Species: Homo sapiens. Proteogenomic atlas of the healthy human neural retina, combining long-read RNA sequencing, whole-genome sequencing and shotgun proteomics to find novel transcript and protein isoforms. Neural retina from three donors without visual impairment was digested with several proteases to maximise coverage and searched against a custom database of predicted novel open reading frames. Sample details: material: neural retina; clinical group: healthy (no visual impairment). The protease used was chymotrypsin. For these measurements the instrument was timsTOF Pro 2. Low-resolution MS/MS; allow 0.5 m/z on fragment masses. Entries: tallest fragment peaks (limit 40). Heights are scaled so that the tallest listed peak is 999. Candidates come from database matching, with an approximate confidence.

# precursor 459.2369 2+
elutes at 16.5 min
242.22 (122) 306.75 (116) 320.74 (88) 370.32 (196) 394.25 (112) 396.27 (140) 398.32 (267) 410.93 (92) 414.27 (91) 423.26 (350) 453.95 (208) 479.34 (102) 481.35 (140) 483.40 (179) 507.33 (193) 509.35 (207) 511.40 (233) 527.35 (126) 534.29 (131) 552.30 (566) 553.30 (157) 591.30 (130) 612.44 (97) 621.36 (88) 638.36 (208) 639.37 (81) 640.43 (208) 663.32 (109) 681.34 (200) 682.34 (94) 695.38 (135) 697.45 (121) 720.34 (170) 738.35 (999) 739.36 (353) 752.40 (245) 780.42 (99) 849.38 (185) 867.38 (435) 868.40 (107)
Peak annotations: b3 394.25; b4 507.33; b5-NH3 621.36; b5 638.36; b5 M+1 639.37; b6 695.38; b7 752.40; y7 780.42
Peptide: HKQIMGGF
Conf.: 90%
Calculated monoisotopic mass: 916.4589 Da
Precursor mass error: +0.4 ppm
Bond coverage: 6 of 7
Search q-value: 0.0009
Protein match: Protein kinase C and casein kinase substrate in neurons protein 1 (PACSIN1, Q9BY11)
Order not fixed by the main ion series: K2-Q3